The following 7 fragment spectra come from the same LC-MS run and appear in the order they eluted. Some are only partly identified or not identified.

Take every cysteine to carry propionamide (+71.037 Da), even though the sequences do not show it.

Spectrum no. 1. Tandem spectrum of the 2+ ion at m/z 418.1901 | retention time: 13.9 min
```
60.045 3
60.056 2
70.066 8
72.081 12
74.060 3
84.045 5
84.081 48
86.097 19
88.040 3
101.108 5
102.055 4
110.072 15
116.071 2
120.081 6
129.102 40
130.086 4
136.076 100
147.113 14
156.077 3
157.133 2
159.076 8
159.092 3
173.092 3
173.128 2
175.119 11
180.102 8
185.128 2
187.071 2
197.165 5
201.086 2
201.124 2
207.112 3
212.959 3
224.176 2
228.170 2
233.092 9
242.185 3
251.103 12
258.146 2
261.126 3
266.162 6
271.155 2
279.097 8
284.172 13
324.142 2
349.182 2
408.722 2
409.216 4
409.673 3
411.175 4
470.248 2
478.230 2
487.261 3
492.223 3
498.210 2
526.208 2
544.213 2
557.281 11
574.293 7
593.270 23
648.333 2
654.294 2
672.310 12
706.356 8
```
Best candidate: YDSTHGR (0.45)
Precursor neutral mass: 834.366 Da
Marked peaks: {"60.045": "Imm-S", "74.060": "Imm-T", "88.040": "Imm-D", "110.072": "Imm-H", "136.076": "Imm-Y", "175.119": "y1", "251.103": "a2", "279.097": "b2", "409.673": "precursor-NH3 2+", "470.248": "y4", "557.281": "y5", "654.294": "y6-H2O", "672.310": "y6"}

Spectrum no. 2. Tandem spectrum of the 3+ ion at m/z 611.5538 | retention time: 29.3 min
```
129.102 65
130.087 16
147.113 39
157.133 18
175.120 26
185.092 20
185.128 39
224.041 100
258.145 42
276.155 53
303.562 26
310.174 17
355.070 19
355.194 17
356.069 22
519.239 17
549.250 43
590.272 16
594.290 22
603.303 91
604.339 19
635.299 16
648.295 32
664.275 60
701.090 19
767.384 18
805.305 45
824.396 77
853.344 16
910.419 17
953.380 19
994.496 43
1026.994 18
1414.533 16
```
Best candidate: none found
Precursor neutral mass: 1831.640 Da

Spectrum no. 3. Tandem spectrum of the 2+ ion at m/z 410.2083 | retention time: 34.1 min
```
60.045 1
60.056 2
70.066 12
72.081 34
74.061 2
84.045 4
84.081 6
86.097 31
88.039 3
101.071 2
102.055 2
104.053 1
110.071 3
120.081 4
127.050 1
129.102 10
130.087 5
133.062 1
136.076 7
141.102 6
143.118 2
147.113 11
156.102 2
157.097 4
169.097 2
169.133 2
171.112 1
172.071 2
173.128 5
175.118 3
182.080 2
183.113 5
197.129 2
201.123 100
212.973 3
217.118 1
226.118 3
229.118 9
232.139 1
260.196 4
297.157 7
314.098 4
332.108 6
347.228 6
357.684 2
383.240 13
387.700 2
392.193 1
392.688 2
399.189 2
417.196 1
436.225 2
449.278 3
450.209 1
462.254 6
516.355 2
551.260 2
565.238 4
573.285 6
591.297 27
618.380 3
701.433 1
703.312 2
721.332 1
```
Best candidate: DIEDSIK (0.80)
Precursor neutral mass: 818.402 Da
Marked peaks: {"60.045": "Imm-S", "84.045": "Imm-E-H2O", "84.081": "Imm-K-NH3", "86.097": "Imm-L/I", "88.039": "a1", "102.055": "Imm-E", "129.102": "y1-H2O", "130.087": "y1-NH3", "147.113": "y1", "201.123": "a2", "229.118": "b2", "260.196": "y2", "314.098": "internal-EDS-H2O", "332.108": "internal-EDS", "347.228": "y3", "462.254": "y4", "573.285": "y5-H2O", "591.297": "y5"}

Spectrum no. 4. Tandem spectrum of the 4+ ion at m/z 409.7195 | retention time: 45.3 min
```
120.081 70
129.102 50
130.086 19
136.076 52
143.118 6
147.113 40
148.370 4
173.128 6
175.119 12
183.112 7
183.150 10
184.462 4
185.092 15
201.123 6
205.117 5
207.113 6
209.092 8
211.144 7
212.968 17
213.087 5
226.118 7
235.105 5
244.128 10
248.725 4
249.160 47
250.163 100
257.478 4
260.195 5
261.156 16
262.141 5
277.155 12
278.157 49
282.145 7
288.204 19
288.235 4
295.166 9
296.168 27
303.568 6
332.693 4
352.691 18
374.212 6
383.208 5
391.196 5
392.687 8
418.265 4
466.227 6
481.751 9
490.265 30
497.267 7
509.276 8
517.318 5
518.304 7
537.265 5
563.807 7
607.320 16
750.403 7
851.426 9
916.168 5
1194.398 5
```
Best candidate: unknown
Precursor neutral mass: 1634.849 Da

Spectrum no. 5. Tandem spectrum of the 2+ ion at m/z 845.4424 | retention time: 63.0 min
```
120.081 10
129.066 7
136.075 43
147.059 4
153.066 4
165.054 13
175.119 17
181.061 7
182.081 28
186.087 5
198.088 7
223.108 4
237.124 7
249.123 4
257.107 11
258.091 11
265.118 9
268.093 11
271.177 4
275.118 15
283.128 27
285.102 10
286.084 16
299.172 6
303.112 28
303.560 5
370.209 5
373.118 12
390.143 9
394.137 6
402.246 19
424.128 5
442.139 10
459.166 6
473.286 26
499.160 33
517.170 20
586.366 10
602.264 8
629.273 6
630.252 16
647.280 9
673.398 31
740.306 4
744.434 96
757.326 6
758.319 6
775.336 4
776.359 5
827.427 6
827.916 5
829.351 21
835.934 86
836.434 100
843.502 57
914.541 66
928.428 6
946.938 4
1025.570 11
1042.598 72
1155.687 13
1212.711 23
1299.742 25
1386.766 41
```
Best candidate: unidentified
Precursor neutral mass: 1688.870 Da

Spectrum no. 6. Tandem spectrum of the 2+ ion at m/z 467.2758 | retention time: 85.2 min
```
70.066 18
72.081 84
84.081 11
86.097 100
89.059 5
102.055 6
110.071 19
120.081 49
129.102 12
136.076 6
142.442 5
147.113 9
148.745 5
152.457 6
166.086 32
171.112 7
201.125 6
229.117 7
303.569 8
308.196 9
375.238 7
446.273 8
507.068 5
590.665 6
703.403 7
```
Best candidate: unassigned
Precursor neutral mass: 932.537 Da

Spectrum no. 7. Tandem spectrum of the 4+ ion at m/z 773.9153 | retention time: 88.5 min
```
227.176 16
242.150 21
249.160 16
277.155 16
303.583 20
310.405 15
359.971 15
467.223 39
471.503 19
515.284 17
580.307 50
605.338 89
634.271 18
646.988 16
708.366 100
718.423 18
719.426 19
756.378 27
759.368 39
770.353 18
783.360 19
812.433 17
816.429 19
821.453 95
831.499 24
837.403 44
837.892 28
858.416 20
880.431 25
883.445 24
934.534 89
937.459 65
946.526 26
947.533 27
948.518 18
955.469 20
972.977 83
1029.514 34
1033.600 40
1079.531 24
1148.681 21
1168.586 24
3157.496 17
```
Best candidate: no reliable match
Precursor neutral mass: 3091.632 Da

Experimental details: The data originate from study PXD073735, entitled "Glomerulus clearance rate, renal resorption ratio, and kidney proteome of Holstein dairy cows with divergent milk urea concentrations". Species of origin: Bos taurus. Cleavage enzyme: trypsin. Instrument for these spectra: Q Exactive HF.